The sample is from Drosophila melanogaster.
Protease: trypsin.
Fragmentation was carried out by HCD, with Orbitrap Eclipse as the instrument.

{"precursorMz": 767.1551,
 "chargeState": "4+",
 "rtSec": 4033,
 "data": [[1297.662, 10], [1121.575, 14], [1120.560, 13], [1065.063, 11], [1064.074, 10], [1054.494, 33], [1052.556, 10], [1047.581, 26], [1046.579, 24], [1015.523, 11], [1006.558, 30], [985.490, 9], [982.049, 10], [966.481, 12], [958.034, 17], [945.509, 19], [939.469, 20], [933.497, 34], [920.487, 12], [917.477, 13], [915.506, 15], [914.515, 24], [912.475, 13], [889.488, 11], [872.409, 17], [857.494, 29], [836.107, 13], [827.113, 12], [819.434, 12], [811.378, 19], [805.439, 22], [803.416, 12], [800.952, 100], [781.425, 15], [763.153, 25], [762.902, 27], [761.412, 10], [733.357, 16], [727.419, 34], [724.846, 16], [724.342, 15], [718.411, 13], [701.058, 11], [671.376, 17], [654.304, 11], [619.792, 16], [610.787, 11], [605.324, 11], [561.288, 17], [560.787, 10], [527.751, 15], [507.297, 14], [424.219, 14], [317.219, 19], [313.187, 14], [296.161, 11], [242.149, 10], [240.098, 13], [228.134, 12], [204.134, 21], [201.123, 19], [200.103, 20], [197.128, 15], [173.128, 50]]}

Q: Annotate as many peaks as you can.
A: y2 +GK = 204.134, y3 +L = 317.219, y13²⁺ = 727.419, y14²⁺ +F = 800.952, y15²⁺ +L = 857.494, y16²⁺ +N = 914.515, y17²⁺ +S = 958.034, y18²⁺ +P = 1006.558, y18³⁺ = 671.376, y19²⁺ +D = 1064.074, y21³⁺ +SK = 781.425, y22³⁺ +H = 827.113, b3 +(pyro)-QLA = 296.161, b4 +Q = 424.219, b6 +YH = 724.342, b7 +S = 811.378, b8 +K = 939.469, b9 +D = 1054.494, b9²⁺ = 527.751, b11²⁺ +PS = 619.792, b13²⁺ +NL = 733.357, b15²⁺ +FM = 872.409, y13-H2O²⁺ = 718.411, b11-H2O²⁺ = 610.787, b13-NH3²⁺ = 724.846, b23-H2O²⁺ = 1297.662, a2 = 197.128, precursor-NH3⁴⁺ = 762.902, int SL-CO = 173.128, int AQ = 200.103, int SL = 201.123, int NL = 228.134, int LAQ = 313.187, precursor-NH3⁴⁺ M+1 = 763.153

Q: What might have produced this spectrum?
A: (pyro)-QLAQYHSKDPSNLFMVRIAQSLTHLGK (0.99)

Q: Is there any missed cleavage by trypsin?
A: 2 in total, after K8 and R17.

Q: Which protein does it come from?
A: 26S proteasome non-ATPase regulatory subunit 2 (Rpn1, Q9VW54), residues 758 to 784.

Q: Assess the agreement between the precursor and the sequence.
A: The expected m/z is 767.1552, making the error -0.1 ppm.